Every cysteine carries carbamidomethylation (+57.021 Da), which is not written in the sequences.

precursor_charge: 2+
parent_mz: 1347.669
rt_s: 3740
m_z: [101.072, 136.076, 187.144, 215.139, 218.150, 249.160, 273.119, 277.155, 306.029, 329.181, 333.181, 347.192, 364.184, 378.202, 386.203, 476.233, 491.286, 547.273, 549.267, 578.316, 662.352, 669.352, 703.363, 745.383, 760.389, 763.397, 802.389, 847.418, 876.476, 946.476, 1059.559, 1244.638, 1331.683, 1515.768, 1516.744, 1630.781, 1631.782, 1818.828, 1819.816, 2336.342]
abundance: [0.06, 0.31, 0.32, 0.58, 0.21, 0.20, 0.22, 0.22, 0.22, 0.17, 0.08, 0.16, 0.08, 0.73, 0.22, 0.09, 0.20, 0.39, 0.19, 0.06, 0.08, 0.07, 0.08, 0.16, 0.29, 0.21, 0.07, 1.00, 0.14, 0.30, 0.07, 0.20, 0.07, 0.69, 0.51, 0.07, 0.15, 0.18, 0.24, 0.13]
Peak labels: Q immonium (101.072); Y immonium (136.076); a2 (187.144); b2 (215.139); y2 (218.150); int. IY-28 (249.160); int. SGQ (273.119); int. IY (277.155); y3-18 (329.181); y3 (347.192); int. YIS (364.184); b3 (378.202); int. ISGQ (386.203); y4 (476.233); b4 (491.286); y5 (547.273); b5 (578.316); y7 (703.363); b7-18 (745.383); y8 (760.389); b7 (763.397); y9 (847.418); b8 (876.476); y10 (946.476); y11 (1059.559); y13 (1244.638); y14 (1331.683); y16 (1515.768); y17 (1630.781); y19 (1818.828)
Assignment: TIYISGQIGMDPSSGQLVSGGVAEEAK
Probability correct: 99%
Mods: none; Chemical formula: C115H188N30O42S; Monoisotopic mass: 2693.3218 Da; Matched intensity: 82%; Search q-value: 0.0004; Species: Homo sapiens; Neutral mass: 2693.323 Da; Residues whose order the peaks leave open: T1-I2, G6-Q7, G9-M10, P12-S13, G15-Q16, G21-V22, A26-K27

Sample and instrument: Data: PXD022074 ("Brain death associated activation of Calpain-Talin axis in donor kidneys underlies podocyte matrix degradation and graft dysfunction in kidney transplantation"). Species: Homo sapiens. The peptides result from digestion with trypsin. Instrument: Q Exactive HF.